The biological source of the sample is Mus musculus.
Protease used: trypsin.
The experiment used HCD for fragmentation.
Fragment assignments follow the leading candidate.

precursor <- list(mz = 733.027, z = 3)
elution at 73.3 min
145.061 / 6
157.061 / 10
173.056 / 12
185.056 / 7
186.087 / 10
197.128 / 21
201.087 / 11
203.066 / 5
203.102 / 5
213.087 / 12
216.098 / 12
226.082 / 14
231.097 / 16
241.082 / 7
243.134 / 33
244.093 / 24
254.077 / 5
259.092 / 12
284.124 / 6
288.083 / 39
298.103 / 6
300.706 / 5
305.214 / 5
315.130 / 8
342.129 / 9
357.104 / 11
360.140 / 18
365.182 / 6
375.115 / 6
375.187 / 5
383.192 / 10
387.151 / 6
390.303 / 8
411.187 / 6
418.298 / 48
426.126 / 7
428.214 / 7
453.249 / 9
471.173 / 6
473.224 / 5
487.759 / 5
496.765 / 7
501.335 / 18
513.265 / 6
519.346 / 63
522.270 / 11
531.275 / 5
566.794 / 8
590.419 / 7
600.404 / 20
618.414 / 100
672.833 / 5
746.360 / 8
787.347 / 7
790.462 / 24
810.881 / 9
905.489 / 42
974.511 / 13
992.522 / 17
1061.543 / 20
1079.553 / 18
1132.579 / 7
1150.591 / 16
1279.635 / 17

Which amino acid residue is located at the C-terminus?
Leucine or isoleucine, symbol L/I.

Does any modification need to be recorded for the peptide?
Yes, the peptide is modified: a TMTpro tag on the N-terminus and deamidation on N4.

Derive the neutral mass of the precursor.
By the relation M = (m/z − 1.00728) × 3, M is 2196.059 Da.

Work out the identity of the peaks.
145.061 [int N[Deamidated]G-CO] | 173.056 [int N[Deamidated]G] | 185.056 [int DS-H2O] | 186.087 [int AN] | 201.087 [int AE] | 203.066 [int DS] | 203.102 [int ET-CO] | 213.087 [int ET-H2O] | 216.098 [int NE-CO] | 226.082 [int NE-H2O] | 231.097 [int ET] | 241.082 [int EE-H2O] | 243.134 [y2-H2O] | 244.093 [int NE] | 259.092 [int EE] | 288.083 [int N[Deamidated]GD] | 305.214 [cleaved tag] | 315.130 [int ANE] | 342.129 [int ETE-H2O] | 360.140 [int ETE] | 375.115 [int N[Deamidated]GDS] | 375.187 [y3] | 387.151 [int VN[Deamidated]GD] | 390.303 [a1] | 418.298 [b1] | 428.214 [y4-H2O] | 473.224 [int TEEL] | 501.335 [b2-H2O] | 519.346 [b2] | 590.419 [a3] | 600.404 [b3-H2O] | 618.414 [b3] | 790.462 [b5] | 905.489 [b6] | 974.511 [b7-H2O] | 992.522 [b7] | 1061.543 [b8-H2O] | 1079.553 [b8] | 1132.579 [b9-H2O] | 1150.591 [b9] | 1279.635 [b10]

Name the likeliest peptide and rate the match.
[TMTpro]-ITVN[Deamidated]GDSSAETEELANEI (95%)

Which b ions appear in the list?
b1, b2, b3, b5, b6, b7, b8, b9 and b10.